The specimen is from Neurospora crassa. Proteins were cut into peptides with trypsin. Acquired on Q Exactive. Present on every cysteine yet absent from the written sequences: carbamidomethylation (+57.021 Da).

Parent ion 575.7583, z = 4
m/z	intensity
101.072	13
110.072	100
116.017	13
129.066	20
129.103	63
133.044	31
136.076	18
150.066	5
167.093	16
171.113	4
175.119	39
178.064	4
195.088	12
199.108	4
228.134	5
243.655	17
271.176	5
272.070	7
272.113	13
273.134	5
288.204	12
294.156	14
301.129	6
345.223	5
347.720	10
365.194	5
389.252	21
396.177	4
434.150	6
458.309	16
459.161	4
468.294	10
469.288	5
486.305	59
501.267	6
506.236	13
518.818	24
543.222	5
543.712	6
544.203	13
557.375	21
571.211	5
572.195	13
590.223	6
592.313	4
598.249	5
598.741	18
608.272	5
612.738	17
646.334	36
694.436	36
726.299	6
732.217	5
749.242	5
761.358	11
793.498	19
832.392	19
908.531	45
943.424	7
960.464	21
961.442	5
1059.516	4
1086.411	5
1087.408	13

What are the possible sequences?
1) QCYHCQGLGHVQADCPTLR | confident

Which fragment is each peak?
| m/z | ion |
|---|---|
| 101.07 | a1 |
| 110.07 | imm H |
| 133.04 | imm C(cam) |
| 136.08 | imm Y |
| 167.09 | int. GH-CO |
| 171.11 | int. GL |
| 175.12 | y1 |
| 195.09 | int. GH |
| 199.11 | int. PT |
| 228.13 | int. VQ |
| 243.66 | y4^2+ |
| 271.18 | y2-NH3 |
| 272.07 | b2-NH3 |
| 273.13 | int. YH-CO |
| 288.20 | y2 |
| 294.16 | int. GHV |
| 301.13 | int. YH |
| 365.19 | int. HVQ |
| 389.25 | y3 |
| 434.15 | b3-H2O |
| 459.16 | b7-NH3^2+ |
| 468.29 | y4-H2O |
| 486.31 | y4 |
| 543.71 | b9-H2O^2+ |
| 544.20 | b9-NH3^2+ |
| 571.21 | b4-H2O |
| 572.20 | b4-NH3 |
| 612.74 | b10-NH3^2+ |
| 646.33 | y5 |
| 726.30 | b12-NH3^2+ |
| 732.22 | b5-NH3 |
| 749.24 | b5 |
| 761.36 | y6 |
| 832.39 | y7 |
| 943.42 | y8-NH3 |
| 960.46 | y8 |
| 1059.52 | y9 |
| 1086.41 | b9-H2O |
| 1087.41 | b9-NH3 |

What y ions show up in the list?
y1, y2, y3, y4, y5, y6, y7, y8 and y9.

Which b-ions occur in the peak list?
b5.

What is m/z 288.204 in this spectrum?
m/z 288.204 is labelled y2, which refers to the last 2 residues (LR), charge 1+.

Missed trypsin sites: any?
None.